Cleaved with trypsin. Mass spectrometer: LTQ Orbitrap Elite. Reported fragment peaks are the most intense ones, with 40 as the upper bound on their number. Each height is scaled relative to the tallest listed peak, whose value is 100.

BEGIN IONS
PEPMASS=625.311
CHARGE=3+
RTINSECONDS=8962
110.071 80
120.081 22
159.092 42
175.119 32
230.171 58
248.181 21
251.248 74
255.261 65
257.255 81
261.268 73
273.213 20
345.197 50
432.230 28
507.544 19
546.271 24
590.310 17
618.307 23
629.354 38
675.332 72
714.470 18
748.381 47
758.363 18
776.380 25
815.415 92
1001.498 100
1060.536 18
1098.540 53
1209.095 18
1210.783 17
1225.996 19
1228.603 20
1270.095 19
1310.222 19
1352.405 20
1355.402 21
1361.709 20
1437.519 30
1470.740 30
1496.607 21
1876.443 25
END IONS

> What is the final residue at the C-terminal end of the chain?
Arginine (R)

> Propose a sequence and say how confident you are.
#1 [+229.1629]-N[+0.9840]SWGTPWGEHGFLR - almost certain

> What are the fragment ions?
y8 1001.498 | y7 815.415 | imm. H 110.071 | b4 675.332 | whole tag 230.171 | y9 1098.540 | b1 345.197 | a5 748.381 | imm. W 159.092 | y5 629.354 | y1 175.119 | b2 432.230 | b5 776.380 | b3 618.307 | imm. F 120.081 | b5-H2O 758.363 | a3 590.310

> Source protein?
cathepsin X (MGAL_10B003539, A0A8B6BG46), residues 259 to 272.